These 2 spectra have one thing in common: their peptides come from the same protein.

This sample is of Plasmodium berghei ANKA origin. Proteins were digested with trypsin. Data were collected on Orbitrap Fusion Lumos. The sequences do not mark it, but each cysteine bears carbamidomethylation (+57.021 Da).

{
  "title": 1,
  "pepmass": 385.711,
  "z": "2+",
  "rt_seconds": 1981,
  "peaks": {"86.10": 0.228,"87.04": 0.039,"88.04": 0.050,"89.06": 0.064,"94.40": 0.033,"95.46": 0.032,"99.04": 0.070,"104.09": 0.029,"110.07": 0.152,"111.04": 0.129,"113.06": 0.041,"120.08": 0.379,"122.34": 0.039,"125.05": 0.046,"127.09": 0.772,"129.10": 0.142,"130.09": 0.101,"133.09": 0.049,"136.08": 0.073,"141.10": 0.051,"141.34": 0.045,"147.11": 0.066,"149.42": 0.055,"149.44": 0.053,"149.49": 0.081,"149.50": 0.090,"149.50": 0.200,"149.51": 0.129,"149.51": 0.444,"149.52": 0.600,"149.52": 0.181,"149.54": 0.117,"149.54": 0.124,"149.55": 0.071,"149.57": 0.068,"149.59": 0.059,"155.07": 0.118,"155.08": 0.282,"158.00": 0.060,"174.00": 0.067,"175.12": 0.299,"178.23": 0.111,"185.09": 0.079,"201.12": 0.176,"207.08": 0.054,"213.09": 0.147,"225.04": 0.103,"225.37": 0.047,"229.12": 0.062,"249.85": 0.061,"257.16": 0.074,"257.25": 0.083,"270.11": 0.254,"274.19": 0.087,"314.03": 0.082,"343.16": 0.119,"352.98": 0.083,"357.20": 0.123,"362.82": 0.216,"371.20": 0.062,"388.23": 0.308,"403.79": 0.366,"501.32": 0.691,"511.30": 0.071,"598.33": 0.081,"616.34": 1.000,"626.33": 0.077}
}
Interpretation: GPDINVR (0.99)
Explained peaks: imm L/I at 86.10, imm D at 88.04, a2+ at 127.09, b2+ at 155.08, y1+ at 175.12, internal PD-CO at 185.09, internal DI-CO at 201.12, internal PD at 213.09, internal DI at 229.12, y2-NH3+ at 257.16, b3+ at 270.11, y2+ at 274.19, internal DIN at 343.16, y6++ at 357.20, y3-NH3+ at 371.20, y3+ at 388.23, y4+ at 501.32, y5-H2O+ at 598.33, y5+ at 616.34

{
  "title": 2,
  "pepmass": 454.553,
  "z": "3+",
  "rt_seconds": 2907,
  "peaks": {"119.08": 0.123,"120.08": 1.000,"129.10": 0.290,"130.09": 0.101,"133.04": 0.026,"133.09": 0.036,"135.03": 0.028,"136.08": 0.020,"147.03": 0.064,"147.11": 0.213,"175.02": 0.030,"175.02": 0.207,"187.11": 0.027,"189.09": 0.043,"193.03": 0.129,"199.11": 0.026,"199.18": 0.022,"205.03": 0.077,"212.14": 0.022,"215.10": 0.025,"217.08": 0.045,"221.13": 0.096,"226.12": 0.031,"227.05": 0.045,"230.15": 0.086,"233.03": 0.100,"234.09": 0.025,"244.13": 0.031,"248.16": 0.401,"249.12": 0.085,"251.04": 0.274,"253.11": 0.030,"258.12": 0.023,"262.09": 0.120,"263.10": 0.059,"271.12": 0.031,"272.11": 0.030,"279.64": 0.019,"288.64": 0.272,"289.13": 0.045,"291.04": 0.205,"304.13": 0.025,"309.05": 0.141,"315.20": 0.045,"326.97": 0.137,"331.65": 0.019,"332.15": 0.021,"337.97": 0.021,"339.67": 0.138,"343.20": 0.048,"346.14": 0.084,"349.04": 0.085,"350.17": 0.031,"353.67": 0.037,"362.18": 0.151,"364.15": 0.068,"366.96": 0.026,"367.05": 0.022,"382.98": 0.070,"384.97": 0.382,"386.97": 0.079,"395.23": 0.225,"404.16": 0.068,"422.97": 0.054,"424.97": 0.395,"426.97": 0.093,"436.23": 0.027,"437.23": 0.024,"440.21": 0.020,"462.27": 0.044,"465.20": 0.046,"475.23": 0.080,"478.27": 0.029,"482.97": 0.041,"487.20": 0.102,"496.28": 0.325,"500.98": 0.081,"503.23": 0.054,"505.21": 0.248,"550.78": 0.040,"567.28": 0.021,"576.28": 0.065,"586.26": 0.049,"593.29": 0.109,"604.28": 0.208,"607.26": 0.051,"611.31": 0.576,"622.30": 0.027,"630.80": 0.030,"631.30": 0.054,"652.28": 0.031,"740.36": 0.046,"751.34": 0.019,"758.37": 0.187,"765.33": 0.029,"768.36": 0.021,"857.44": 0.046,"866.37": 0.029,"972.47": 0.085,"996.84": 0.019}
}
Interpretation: TCKDVFDTFTK (0.99)
Explained peaks: imm F at 120.08, y1-H2O+ at 129.10, y1-NH3+ at 130.09, imm C(cam) at 133.04, y1+ at 147.11, internal DV-CO at 187.11, internal DT-CO at 189.09, internal DV at 215.10, internal DT at 217.08, internal TF-CO at 221.13, y2-H2O+ at 230.15, a2+ at 234.09, internal KD at 244.13, y2+ at 248.16, internal TF at 249.12, b4++ at 253.11, b2+ at 262.09, internal FD at 263.10, internal CK at 289.13, internal KDV at 343.20, internal FDT-H2O at 346.14, internal TFT at 350.17, internal FDT at 364.15, y3+ at 395.23, internal CKD at 404.16, internal DTFT at 465.20, y4-H2O+ at 478.27, b4-H2O+ at 487.20, y4+ at 496.28, internal CKDV at 503.23, b4+ at 505.21, y9++ at 550.78, a5+ at 576.28, b5-H2O+ at 586.26, y5-H2O+ at 593.29, b5+ at 604.28, y5+ at 611.31, y10++ at 630.80, y6-H2O+ at 740.36, y6+ at 758.37, y7+ at 857.44, b7+ at 866.37, y8+ at 972.47

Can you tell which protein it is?
Glideosome-associated connector (PBANKA_1137800, A0A509APX7).